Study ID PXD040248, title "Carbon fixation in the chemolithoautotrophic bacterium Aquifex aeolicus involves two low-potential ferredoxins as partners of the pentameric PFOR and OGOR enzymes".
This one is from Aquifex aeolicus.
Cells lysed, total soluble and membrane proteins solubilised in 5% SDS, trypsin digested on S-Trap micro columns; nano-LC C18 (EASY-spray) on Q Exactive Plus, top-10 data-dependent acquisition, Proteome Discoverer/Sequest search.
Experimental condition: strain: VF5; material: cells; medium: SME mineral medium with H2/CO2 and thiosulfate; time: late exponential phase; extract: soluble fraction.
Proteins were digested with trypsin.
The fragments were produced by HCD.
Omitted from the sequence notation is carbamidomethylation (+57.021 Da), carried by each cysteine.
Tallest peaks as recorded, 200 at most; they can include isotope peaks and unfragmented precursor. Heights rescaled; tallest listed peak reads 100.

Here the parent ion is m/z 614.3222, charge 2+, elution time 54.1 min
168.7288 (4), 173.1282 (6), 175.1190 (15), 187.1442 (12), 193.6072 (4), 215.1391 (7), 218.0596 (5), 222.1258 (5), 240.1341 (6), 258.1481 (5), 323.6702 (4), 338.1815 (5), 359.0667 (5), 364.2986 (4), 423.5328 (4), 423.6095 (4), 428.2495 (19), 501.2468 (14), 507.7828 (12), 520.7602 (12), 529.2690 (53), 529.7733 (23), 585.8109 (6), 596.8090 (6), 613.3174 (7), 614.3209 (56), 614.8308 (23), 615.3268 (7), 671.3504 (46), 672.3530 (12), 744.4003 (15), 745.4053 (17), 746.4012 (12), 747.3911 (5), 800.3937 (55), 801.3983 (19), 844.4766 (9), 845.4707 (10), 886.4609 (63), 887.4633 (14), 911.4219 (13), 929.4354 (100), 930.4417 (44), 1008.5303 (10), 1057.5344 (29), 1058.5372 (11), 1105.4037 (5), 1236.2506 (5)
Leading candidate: GLKEEGIYYR
Reliability: 0.99
PTMs: none | Chemical formula: C56H86N14O17 | Error: +0.3 ppm | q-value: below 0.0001 | Protein: Phosphoribosylamine--glycine ligase (purD, O66949) | Position in protein: 256-265 | Taxon: Aquifex aeolicus | Precursor neutral mass: 1226.630 Da
Identified fragments: {"175.1190": "y1", "338.1815": "y2", "501.2468": "y3", "671.3504": "y5", "800.3937": "y6", "929.4354": "y7", "1057.5344": "y8", "529.2690": "y8^2", "585.8109": "y9^2", "428.2495": "b4", "911.4219": "y7-H2O", "520.7602": "y8-NH3^2", "614.3209": "p^2", "529.7733": "y8^2 13C", "672.3530": "y5 13C", "801.3983": "y6 13C", "930.4417": "y7 13C", "1058.5372": "y8 13C"}